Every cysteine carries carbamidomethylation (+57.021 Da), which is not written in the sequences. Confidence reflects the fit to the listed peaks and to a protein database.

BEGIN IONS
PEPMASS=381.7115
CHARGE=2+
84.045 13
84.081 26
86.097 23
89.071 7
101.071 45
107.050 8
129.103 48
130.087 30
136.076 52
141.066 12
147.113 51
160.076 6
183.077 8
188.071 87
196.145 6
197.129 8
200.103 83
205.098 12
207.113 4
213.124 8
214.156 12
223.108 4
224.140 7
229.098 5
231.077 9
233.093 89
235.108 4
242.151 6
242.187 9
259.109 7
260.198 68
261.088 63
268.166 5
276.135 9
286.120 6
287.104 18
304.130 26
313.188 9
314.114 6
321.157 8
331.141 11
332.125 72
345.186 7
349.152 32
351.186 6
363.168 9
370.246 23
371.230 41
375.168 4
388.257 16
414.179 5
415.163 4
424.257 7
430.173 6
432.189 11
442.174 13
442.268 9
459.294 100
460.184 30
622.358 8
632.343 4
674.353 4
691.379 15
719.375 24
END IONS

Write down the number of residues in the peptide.
Peptide length = 7 residues.

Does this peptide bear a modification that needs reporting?
Yes. Mods: oxidation on M2.

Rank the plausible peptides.
VM[Oxidation]GQAIK
Posterior probability: 95%

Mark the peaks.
[(84.045, "imm(Q-17)"), (84.081, "imm(K-17)"), (86.097, "imm(L/I)"), (101.071, "imm(Q)"), (129.103, "y1-18"), (130.087, "y1-17"), (147.113, "y1"), (242.187, "y2-18"), (260.198, "y2"), (276.135, "a3"), (286.120, "b3-18"), (304.130, "b3"), (313.188, "internal QAI"), (414.179, "b4-18"), (415.163, "b4-17"), (432.189, "b4"), (442.268, "y4-17"), (459.294, "y4")]

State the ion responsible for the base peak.
m/z 459.294 is labelled y4, which refers to the last 4 residues (QAIK), charge 1+.

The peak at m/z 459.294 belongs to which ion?
The peak at m/z 459.294 is assigned to y4, which represents the last 4 residues (QAIK), charge 1+.

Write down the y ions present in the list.
y1, y2 and y4.